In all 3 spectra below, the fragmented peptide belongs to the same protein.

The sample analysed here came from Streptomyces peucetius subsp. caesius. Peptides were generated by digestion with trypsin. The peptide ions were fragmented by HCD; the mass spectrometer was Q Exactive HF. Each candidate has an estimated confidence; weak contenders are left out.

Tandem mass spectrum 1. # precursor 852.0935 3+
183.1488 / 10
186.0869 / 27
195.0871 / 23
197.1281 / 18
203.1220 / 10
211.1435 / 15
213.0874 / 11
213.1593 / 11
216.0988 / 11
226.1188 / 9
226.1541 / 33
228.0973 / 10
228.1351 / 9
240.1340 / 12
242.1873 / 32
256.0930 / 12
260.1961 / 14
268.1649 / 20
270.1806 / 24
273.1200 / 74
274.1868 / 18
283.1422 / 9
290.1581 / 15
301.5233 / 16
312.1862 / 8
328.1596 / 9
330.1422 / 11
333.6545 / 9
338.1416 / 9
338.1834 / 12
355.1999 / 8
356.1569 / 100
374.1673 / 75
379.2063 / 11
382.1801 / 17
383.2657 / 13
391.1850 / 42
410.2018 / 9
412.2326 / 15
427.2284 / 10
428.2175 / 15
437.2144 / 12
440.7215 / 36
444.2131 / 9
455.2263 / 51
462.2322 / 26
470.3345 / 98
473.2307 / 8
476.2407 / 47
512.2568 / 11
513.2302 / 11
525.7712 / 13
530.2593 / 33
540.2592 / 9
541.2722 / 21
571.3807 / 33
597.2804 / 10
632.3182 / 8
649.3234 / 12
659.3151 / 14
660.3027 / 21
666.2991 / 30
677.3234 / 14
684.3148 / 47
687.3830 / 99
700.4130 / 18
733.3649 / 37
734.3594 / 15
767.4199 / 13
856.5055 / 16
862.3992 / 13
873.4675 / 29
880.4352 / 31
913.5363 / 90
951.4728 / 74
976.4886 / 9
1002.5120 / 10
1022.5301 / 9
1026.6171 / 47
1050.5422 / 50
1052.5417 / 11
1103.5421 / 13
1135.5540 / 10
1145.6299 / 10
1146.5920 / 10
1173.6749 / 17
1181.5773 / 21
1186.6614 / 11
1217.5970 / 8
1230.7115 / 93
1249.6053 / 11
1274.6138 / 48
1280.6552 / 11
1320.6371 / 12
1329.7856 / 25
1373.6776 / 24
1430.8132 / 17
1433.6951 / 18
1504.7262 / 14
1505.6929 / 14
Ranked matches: {"HGLTMGSPVAVMVGNTEWPKWEK": "99%"}
Ions assigned:
- 195.09: b(2)
- 268.16: int(PVA)
- 270.18: int(VAV)
- 273.12: int(GNT)
- 290.16: b(3)-H2O
- 333.65: b(7)-H2O++
- 355.20: int(SPVA)
- 382.18: b(8)-H2O++
- 391.19: b(8)++
- 412.23: int(WPK)
- 440.72: b(9)++
- 462.23: y(3)
- 476.24: b(10)++
- 525.77: b(11)++
- 540.26: b(5)
- 597.28: b(6)
- 666.30: b(7)-H2O
- 684.31: b(7)
- 687.38: y(5)
- 873.47: y(6)
- 880.44: b(9)
- 951.47: b(10)
- 1002.51: y(7)
- 1050.54: b(11)
- 1103.54: y(8)
- 1181.58: b(12)
- 1217.60: y(9)
- 1274.61: y(10)
- 1280.66: b(13)
- 1373.68: y(11)
- 1433.70: b(15)-H2O
- 1504.73: y(12)

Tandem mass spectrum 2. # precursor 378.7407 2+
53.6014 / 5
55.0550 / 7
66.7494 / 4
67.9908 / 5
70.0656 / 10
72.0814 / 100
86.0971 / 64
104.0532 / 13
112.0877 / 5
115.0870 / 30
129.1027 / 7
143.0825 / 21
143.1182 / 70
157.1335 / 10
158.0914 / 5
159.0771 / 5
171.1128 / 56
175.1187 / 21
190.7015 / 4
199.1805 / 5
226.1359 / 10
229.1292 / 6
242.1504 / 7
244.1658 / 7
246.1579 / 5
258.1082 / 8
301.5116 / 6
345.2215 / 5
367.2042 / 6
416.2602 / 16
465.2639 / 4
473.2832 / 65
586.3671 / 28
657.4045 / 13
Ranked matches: {"VALGAVAR": "99%"}
Ions assigned:
- 72.08: imm V
- 86.10: imm L/I
- 112.09: imm R-NH3
- 143.12: a(2)
- 158.09: y(1)-NH3
- 171.11: b(2)
- 175.12: y(1)
- 229.13: y(2)-NH3
- 242.15: int(ALG)
- 246.16: y(2)
- 345.22: y(3)
- 416.26: y(4)
- 473.28: y(5)
- 586.37: y(6)
- 657.40: y(7)

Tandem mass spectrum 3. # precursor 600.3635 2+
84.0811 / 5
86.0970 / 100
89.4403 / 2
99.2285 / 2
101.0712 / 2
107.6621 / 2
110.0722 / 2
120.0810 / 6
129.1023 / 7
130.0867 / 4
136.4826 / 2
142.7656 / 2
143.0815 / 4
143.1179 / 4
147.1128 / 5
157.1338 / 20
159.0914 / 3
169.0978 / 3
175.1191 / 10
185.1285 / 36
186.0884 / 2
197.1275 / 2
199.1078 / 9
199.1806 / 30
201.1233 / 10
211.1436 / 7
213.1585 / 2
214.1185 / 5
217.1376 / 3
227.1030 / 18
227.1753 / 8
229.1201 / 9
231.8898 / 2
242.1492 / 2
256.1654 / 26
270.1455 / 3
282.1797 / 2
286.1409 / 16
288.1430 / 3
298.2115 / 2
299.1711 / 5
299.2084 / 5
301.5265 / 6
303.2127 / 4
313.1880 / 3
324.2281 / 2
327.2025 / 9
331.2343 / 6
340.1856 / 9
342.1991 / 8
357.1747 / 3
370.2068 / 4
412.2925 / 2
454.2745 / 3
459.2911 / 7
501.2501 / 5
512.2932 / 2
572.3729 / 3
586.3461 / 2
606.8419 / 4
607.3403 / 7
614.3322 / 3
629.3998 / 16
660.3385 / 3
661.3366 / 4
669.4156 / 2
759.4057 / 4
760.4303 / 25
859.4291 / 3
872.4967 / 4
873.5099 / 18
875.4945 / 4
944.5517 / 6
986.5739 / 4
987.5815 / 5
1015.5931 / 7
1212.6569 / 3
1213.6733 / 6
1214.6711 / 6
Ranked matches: {"LAAALMGIQAIK": "99%"}
Ions assigned:
- 84.08: imm K-NH3
- 86.10: imm L/I
- 101.07: imm Q
- 129.10: y(1)-H2O
- 130.09: y(1)-NH3
- 143.08: int(AA)
- 147.11: y(1)
- 157.13: a(2)
- 185.13: b(2)
- 214.12: int(AAA)
- 242.15: int(IQ)
- 256.17: b(3)
- 299.17: int(GIQ)
- 299.21: a(4)
- 313.19: int(IQA)
- 327.20: b(4)
- 331.23: y(3)
- 370.21: int(GIQA)
- 459.29: y(4)
- 572.37: y(5)
- 629.40: y(6)
- 760.43: y(7)
- 873.51: y(8)
- 944.55: y(9)
- 1015.59: y(10)

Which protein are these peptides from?
Chorismate synthase (aroC, A0ABY6I2N3).

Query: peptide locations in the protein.
HGLTMGSPVAVMVGNTEWPKWEK (67-89), VALGAVAR (147-154), LAAALMGIQAIK (250-261).

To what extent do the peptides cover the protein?
43 out of 394 residues (11%).